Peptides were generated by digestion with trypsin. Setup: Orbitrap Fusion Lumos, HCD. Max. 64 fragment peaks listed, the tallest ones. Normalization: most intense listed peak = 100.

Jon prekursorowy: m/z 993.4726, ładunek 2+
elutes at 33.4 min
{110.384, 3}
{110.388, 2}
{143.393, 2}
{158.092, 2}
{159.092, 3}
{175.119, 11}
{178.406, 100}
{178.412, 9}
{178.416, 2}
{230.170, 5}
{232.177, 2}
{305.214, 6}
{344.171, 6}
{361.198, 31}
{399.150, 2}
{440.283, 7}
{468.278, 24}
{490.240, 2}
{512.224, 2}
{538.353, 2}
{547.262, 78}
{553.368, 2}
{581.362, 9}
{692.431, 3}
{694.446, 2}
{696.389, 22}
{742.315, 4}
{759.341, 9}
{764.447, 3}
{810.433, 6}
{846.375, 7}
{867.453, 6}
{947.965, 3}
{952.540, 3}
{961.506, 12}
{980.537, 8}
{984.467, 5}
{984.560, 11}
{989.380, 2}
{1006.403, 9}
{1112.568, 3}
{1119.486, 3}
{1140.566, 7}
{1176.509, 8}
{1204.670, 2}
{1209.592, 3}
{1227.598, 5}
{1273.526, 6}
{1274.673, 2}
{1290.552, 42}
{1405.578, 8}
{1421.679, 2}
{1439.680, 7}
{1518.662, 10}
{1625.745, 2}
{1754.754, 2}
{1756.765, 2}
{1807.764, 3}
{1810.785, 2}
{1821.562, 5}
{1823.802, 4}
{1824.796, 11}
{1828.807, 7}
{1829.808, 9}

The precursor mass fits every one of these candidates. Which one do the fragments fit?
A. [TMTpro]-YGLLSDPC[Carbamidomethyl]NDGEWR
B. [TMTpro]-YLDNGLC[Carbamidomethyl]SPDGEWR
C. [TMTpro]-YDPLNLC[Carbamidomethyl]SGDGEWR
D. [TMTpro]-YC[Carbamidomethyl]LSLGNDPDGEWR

B.

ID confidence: 99%
Peaks accounted for: 158.092 y1-NH3+ | 159.092 W immonium | 175.119 y1+ | 305.214 intact tag | 344.171 y2-NH3+ | 361.198 y2+ | 399.150 int PDGE | 440.283 a1+ | 468.278 b1+ | 490.240 y3+ | 547.262 y4+ | 553.368 a2+ | 581.362 b2+ | 696.389 b3+ | 742.315 y6-NH3+ | 759.341 y6+ | 810.433 b4+ | 846.375 y7+ | 867.453 b5+ | 952.540 a6+ | 980.537 b6+ | 984.467 parent-H2O++ | 989.380 y8-NH3+ | 1006.403 y8+ | 1112.568 a7+ | 1119.486 y9+ | 1140.566 b7+ | 1176.509 y10+ | 1209.592 b8-H2O+ | 1227.598 b8+ | 1273.526 y11-NH3+ | 1290.552 y11+ | 1405.578 y12+ | 1421.679 b10-H2O+ | 1439.680 b10+ | 1518.662 y13+ | 1625.745 b12+